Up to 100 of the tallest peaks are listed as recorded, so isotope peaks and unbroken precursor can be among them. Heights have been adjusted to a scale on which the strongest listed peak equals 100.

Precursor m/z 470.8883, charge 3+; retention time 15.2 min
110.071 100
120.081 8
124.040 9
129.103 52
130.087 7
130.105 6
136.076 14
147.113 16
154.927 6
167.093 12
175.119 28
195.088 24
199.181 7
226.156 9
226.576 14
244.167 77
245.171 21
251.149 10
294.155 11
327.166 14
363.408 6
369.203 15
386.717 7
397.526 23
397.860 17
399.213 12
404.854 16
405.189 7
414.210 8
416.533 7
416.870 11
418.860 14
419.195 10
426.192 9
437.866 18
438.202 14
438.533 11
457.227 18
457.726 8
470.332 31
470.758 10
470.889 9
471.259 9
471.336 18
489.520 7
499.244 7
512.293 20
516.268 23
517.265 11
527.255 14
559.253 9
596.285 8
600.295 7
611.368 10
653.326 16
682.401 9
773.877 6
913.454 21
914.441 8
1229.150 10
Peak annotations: 175.119 -> y1, 369.203 -> y3, 516.268 -> y4, 653.326 -> y5, 327.166 -> y5++, 913.454 -> y7, 457.227 -> y7++, 559.253 -> y9++, 418.860 -> y10+++, 437.866 -> y11+++, 294.155 -> b3, 499.244 -> y4-NH3, 527.255 -> y9-CH4SO++, 129.103 -> a2, 470.889 -> precursor+++, 167.093 -> internal-GH-CO, 195.088 -> internal-GH, 110.071 -> imm. H, 120.081 -> imm. F, 136.076 -> imm. Y, 130.105 -> a2 iso1, 419.195 -> y10+++ iso1, 438.202 -> y11+++ iso1, 438.533 -> y11+++ iso2, 457.726 -> y7++ iso1
ID: VGHGM(+15.99)PYHFGHR
Confidence: 0.99
Molecular formula: C63H87N21O15S
Monoisotopic mass: 1409.6411 Da
Cleavages seen: 8 of 11
Measured neutral mass: 1409.643 Da
Order not shown by the fragments: G4-M5, P6-Y7, G10-H11

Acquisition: The sample derives from Arabidopsis thaliana. Sample conditions: strain: Col-0; genotype: wild type; treatment: 15N metabolic labelling. The enzyme used for digestion was trypsin. Instrument: Orbitrap Exploris 240, HCD.